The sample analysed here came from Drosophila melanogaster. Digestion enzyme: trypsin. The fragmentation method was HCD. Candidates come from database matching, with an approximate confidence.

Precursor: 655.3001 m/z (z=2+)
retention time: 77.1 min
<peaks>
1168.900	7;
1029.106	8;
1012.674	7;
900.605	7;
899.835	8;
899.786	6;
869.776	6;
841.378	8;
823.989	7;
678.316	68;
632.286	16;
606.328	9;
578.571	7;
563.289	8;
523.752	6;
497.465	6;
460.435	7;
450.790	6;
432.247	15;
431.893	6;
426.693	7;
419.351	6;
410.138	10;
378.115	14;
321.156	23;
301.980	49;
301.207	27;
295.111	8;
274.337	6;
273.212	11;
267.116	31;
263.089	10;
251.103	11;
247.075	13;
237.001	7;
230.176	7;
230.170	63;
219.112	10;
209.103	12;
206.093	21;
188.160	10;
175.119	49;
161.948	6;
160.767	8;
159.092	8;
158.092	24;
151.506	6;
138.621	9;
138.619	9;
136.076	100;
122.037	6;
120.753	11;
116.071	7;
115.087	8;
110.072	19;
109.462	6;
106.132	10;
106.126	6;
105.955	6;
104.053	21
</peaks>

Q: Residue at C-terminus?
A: Arginine (R).

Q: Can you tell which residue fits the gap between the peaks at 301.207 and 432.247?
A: Gap of 131.040 observed, consistent with residue mass 131.040 for methionine (M).

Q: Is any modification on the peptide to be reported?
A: Yes, the peptide bears a TMT 6/10/11-plex tag on the N-terminus.

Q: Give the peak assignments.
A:
104.05 imm(M)
136.08 imm(Y)
158.09 y_1-NH3
175.12 y_1
230.17 cleaved tag
247.08 internal MD
263.09 internal MM
267.12 internal YM-CO
273.21 a_1
295.11 internal YM
301.21 b_1
321.16 y_2-NH3
378.12 internal MMD
410.14 internal MDY
432.25 b_2
563.29 b_3
632.29 y_4
678.32 b_4
841.38 b_5

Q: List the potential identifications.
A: (+229.16)-AMMDYMYR
Confidence: 0.98